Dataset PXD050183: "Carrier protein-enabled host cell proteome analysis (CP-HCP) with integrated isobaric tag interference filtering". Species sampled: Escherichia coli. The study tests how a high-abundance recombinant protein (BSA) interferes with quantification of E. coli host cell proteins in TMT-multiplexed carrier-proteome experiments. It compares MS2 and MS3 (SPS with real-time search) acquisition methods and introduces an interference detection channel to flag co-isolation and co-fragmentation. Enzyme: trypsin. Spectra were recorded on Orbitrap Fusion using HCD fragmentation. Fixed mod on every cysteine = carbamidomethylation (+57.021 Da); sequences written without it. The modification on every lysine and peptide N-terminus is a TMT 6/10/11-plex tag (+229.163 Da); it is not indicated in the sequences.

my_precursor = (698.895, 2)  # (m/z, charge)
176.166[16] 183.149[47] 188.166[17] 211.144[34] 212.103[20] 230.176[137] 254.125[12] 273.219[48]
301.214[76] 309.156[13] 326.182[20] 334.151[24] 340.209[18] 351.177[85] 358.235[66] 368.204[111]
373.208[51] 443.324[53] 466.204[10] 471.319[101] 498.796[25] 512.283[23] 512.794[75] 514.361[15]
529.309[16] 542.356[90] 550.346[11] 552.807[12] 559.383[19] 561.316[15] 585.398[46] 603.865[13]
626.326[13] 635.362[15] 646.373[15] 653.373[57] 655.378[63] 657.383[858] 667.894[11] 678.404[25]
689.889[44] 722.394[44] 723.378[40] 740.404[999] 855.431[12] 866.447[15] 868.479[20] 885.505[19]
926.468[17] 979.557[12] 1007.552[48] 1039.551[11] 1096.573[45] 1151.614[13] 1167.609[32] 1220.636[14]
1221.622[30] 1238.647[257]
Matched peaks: 373.208 (y4) | 529.309 (y5) | 740.404 (y7) | 855.431 (y8) | 926.468 (y9) | 1039.551 (y10) | 1096.573 (y11) | 358.235 (b2) | 471.319 (b3) | 542.356 (b4) | 657.383 (b5) | 868.479 (b7) | 512.794 (b8++) | 561.316 (b9++) | 646.373 (b11++) | 512.283 (y5-NH3) | 626.326 (y6-NH3) | 722.394 (y7-H2O) | 723.378 (y7-NH3) | 1007.552 (b8-NH3) | 552.807 (b9-NH3++) | 443.324 (a3) | 689.889 (precursor-H2O++) | 183.149 (PI-CO internal) | 211.144 (PI internal) | 212.103 (PN internal) | 368.204 (PNR internal) | 635.362 (PNRPIG internal)
Match: AGLADPNRPIGS (99%)
Modifications: only the fixed ones | Monoisotopic mass: 1395.7673 Da | Share of listed intensity explained: 72% | Bond coverage: 9 of 11 | Cleavage: one end was not made by the enzyme | Order not fixed by the main ion series: P6-N7, I10-G11